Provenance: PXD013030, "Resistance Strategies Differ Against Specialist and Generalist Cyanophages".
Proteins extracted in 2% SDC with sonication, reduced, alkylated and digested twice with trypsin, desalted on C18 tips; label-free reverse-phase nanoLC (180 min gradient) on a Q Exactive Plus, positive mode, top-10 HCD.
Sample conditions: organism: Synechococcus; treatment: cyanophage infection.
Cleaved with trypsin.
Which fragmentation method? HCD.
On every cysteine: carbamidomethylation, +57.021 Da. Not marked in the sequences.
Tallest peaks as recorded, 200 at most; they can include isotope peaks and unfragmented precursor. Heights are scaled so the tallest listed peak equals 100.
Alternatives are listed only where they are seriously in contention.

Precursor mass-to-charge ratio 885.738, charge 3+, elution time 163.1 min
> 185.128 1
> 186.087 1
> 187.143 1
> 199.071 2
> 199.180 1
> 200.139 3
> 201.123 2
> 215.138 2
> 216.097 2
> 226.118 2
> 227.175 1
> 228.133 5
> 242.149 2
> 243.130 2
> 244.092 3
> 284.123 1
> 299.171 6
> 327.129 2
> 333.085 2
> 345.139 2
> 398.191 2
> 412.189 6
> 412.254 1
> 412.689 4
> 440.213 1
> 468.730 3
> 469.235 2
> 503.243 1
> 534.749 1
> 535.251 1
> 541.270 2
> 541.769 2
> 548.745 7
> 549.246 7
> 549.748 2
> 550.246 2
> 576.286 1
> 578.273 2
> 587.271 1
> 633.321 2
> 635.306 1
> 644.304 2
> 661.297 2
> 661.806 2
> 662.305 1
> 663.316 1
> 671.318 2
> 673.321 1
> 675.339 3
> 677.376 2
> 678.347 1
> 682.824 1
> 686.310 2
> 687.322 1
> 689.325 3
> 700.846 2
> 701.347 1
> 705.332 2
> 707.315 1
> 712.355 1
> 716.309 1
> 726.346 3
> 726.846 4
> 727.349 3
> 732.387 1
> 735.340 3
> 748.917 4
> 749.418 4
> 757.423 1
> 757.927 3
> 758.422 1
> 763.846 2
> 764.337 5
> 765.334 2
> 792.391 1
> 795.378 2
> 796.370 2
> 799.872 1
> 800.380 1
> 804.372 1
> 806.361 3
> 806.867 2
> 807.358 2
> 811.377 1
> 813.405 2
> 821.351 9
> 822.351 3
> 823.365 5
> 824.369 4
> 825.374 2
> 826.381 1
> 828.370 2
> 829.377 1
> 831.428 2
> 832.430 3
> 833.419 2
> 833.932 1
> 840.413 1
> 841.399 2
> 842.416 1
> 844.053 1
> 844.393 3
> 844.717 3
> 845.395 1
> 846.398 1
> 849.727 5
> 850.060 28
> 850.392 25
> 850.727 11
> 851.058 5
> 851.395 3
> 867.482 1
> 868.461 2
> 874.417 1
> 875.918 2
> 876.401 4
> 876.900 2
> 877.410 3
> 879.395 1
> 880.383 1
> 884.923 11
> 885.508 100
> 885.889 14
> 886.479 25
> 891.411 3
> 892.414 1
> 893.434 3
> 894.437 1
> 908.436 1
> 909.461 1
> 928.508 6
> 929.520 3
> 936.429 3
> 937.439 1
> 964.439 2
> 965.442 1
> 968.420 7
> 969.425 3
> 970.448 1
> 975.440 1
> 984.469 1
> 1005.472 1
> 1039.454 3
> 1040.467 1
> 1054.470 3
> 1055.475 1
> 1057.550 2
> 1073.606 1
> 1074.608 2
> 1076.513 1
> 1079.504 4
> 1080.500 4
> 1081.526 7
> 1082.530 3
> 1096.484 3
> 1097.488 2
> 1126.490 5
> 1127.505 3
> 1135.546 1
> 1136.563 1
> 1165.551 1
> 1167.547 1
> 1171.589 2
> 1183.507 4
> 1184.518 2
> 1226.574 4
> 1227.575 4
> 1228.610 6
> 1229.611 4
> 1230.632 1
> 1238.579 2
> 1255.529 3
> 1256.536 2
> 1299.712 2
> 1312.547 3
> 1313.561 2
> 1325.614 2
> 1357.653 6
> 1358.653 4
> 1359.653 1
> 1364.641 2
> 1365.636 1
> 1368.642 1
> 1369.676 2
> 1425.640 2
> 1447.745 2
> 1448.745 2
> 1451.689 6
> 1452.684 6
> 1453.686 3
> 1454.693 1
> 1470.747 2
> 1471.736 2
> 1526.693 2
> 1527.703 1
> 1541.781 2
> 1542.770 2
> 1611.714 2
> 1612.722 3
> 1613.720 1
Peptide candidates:
- MDLSK(glut)PSTQANLESAFGGESMANR - 0.30
Ion assignments: 578.27: y5 | 587.27: b10 2+ | 644.30: b11 2+ | 671.32: b5-H2O | 689.33: b5 | 700.85: b12 2+ | 701.35: b12 2+ isotope | 707.32: y6 | 764.34: y7 | 765.33: y7 isotope | 799.87: b14-H2O 2+ | 800.38: b14-H2O 2+ isotope | 821.35: y8 | 822.35: y8 isotope | 841.40: y16 2+ | 844.39: b15 2+ | 968.42: y9 | 969.43: y9 isotope | 975.44: y19-NH3 2+ | 1039.45: y10 | 1096.48: y20-NH3 2+ | 1126.49: y11 | 1255.53: y12 | 1256.54: y12 isotope | 1368.64: y13